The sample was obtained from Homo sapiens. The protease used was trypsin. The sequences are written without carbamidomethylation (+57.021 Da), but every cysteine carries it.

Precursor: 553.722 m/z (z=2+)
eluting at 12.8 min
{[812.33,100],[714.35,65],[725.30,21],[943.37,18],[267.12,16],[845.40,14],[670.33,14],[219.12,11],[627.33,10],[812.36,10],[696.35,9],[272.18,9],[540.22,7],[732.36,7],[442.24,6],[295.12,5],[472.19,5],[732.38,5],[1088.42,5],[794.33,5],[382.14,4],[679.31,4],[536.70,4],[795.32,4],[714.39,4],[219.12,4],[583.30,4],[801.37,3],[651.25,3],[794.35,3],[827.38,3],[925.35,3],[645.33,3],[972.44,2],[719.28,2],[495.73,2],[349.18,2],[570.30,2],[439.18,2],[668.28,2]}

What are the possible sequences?
#1 YMSGQTS[Phospho]PR [98%]

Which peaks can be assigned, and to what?
y(2) = 272.18, y(3) = 439.18, y(4) = 540.22, y(6) = 725.30, y(7) = 812.33, y(8) = 943.37, y(8)^2+ = 472.19, b(2) = 295.12, b(3) = 382.14, b(6) = 668.28, y(4)-H3PO4 = 442.24, y(5)-H3PO4 = 570.30, y(6)-H3PO4 = 627.33, y(7)-H3PO4 = 714.35, y(7)-H2O = 794.33, y(7)-NH3 = 795.32, y(8)-H3PO4 = 845.40, y(8)-H2O = 925.35, b(6)-NH3 = 651.25, a(2) = 267.12

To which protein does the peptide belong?
Rab5 GDP/GTP exchange factor (RABGEF1, Q9UJ41), residues 384 to 392.

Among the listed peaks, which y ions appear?
y2, y3, y4, y6, y7 and y8.